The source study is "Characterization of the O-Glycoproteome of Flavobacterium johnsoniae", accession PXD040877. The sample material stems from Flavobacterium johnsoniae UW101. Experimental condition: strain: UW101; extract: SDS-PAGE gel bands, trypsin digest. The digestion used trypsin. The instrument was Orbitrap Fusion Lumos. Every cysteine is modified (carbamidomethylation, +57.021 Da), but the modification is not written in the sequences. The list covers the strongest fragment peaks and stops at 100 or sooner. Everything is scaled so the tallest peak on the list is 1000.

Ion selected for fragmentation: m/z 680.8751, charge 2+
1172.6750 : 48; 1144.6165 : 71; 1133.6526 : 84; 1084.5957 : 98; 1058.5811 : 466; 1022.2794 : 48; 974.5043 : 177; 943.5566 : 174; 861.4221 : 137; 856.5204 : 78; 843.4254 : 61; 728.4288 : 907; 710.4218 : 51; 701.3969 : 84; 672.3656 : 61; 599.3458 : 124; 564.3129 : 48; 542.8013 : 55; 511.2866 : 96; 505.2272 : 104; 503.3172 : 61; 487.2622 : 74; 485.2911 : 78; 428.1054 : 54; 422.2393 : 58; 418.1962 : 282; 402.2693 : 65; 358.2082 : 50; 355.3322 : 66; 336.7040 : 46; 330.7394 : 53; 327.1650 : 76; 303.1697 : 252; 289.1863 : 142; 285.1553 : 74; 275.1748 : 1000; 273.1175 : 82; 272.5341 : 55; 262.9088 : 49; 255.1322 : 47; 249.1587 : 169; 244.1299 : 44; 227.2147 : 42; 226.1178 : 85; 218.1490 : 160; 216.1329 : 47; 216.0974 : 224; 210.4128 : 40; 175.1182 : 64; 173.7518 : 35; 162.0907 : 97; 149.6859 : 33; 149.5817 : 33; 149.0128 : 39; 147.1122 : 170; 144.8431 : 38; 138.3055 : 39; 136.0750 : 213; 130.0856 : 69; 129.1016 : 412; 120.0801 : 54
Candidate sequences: {"[Delta:H(2)C(2)]-YLDSKPQTLAAK": "80%"}
Observed mass: 1359.736 Da
Peak assignments:
y1	147.11
y2	218.15
y3	289.19
y4	402.27
y5	503.32
y7	728.43
y8	856.52
y9	943.56
y10	1058.58
b2	303.17
b3	418.20
b4	505.23
y1-H2O	129.10
y1-NH3	130.09
y7-H2O	710.42
b2-H2O	285.16
a1	162.09
a2	275.17
p-NH3^2	672.37
int(SK)	216.13
int(PQ)	226.12
int(PQT)	327.17
int(PQTLA)	511.29
imm. Y	136.08